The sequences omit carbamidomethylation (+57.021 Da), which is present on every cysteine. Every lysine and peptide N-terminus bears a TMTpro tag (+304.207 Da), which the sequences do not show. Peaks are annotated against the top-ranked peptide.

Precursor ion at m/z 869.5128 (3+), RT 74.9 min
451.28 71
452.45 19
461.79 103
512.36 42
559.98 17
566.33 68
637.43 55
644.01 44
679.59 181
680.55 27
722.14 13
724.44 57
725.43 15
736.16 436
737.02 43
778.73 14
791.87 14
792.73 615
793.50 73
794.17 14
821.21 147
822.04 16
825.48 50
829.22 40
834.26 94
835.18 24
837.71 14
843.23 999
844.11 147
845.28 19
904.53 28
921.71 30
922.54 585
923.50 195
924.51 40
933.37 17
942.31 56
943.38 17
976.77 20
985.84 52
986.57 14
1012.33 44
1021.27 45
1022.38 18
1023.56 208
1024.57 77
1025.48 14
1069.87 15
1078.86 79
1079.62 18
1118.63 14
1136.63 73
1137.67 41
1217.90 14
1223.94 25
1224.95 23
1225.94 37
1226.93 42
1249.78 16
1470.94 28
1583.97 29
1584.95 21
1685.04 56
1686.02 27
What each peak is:
* 566.33 = y2 +DK
* 637.43 = y3 +A
* 724.44 = y4 +S
* 825.48 = y5 +T
* 922.54 = y6 +P
* 461.79 = y6++
* 1023.56 = y7 +T
* 512.36 = y7++
* 1136.63 = y8 +L
* 1249.78 = y9 +L
* 644.01 = b9++
* 679.59 = b10++ +A
* 1470.94 = b11 +L
* 736.16 = b11++
* 1583.97 = b12 +L
* 792.73 = b12++
* 1685.04 = b13 +T
* 843.23 = b13++
* 942.31 = b15++ +PT
* 985.84 = b16++ +S
* 1021.27 = b17++ +A
* 1078.86 = b18++ +D
* 904.53 = y6-H2O
* 834.26 = b13-H2O++
* 725.43 = y4 iso1
* 923.50 = y6 iso1
* 1024.57 = y7 iso1
* 1137.67 = y8 iso1
* 1584.95 = b12 iso1
* 1686.02 = b13 iso1
Best hit: RPLMVLGSQALLTPTSADK (prob. 99%)
Modified residues: only the fixed ones
Intensity explained: 80%
Backbone bonds with an ion: 10 of 18
Source protein: 2-hydroxyacyl-CoA lyase 2 (ILVBL, A1L0T0)
Residues: 285-303
Precursor neutral mass: 2605.517 Da
Residues whose order the peaks leave open: R1-Q9

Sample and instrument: The biological source of the sample is Homo sapiens. Recorded for this sample: material: retina (macular punch inferior to fovea); mixed in multiplex: post-mortem interval 12 h and 18 h, 7 donors; fraction: high pH fraction 34% acetonitrile. Digested with trypsin. Spectra from Orbitrap Eclipse, fragmentation method CID. Fragment tolerance: 0.5 m/z.